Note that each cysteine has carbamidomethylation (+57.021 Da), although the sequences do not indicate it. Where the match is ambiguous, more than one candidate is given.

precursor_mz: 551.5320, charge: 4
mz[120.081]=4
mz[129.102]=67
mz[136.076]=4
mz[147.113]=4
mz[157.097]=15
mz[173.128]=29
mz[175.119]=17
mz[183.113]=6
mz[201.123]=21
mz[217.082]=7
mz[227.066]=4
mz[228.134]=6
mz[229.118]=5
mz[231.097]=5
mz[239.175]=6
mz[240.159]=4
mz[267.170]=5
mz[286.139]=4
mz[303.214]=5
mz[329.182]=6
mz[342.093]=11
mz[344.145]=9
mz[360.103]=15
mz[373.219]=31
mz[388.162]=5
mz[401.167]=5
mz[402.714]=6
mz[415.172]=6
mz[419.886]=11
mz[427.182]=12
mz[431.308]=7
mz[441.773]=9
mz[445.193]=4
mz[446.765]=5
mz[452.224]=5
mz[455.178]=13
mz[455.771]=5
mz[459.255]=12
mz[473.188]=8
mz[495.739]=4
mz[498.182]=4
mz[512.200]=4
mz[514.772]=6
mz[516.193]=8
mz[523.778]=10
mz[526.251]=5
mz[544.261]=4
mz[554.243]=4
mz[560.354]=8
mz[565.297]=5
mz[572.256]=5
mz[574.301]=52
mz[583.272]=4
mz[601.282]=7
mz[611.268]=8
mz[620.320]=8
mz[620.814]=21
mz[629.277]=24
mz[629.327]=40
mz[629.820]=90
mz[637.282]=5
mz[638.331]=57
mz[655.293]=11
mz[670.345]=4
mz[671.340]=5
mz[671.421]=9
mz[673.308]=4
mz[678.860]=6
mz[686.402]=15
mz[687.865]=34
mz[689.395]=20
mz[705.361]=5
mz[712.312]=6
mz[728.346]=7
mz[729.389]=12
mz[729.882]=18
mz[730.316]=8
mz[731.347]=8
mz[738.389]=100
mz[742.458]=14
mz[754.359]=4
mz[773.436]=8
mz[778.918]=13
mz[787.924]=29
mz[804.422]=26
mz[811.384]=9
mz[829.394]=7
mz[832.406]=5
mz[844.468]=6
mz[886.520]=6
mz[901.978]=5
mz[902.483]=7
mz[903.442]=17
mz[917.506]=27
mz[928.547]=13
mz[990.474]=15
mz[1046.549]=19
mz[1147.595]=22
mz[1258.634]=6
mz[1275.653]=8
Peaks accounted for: 175.119 (y1 +R); 303.214 (y2 +K); 431.308 (y3 +K); 560.354 (y4 +E); 689.395 (y5 +E); 804.422 (y6 +N(+0.98)); 402.714 (y6^2); 917.506 (y7 +L); 459.255 (y7^2); 1046.549 (y8 +E); 523.778 (y8^2); 1147.595 (y9 +T); 574.301 (y9^2); 1275.653 (y10 +Q); 638.331 (y10^2); 687.865 (y11^2 +V); 738.389 (y12^2 +T); 787.924 (y13^2 +V); 844.468 (y14^2 +L); 901.978 (y15^2 +D); 157.097 (b2 +GV); 286.139 (b3 +E); 401.167 (b4 +D); 516.193 (b5 +D); 629.277 (b6 +L); 728.346 (b7 +V); 829.394 (b8 +T); 514.772 (y8-18^2); 565.297 (y9-18^2); 1258.634 (y10-17); 629.327 (y10-18^2); 629.820 (y10-17^2); 678.860 (y11-18^2); 729.389 (y12-18^2); 729.882 (y12-17^2); 778.918 (y13-18^2); 498.182 (b5-18); 611.268 (b6-18); 811.384 (b8-18); 129.102 (a2); 601.282 (a6); 173.128 (internal VT-28); 183.113 (internal VT-18); 201.123 (internal VT); 228.134 (internal VQ); 229.118 (internal VE); 231.097 (internal TE); 329.182 (internal TVQ); 342.093 (internal EDD-18); 344.145 (internal VED); 360.103 (internal EDD); 473.188 (internal EDDL); 902.483 (y15^2 iso1)
Top hit: GVEDDLVTVQTELN(+0.98)EEKKR
Chance of being right: 99%
Modifications: deamidation on N14 | Formula: C92H155N25O37 | Precursor mass error: -1.2 ppm | Matched intensity: 73% | Cleavages seen: 17 of 18 | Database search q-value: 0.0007 | From protein: Structural maintenance of chromosomes protein 2 (SMC2, P38989) | Neutral mass: 2202.099 Da | Order not fixed by the main ion series: G1-V2

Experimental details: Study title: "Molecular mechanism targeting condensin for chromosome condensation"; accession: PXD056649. Sample from Saccharomyces cerevisiae. Experimental condition: material: recombinant full-length Sgo1 with condensin holo-complex; treatment: BS3 crosslinking; extract: gel band, GluC then trypsin digest. The protein sample was treated with trypsin for digestion. Instrument used: Orbitrap Fusion Lumos.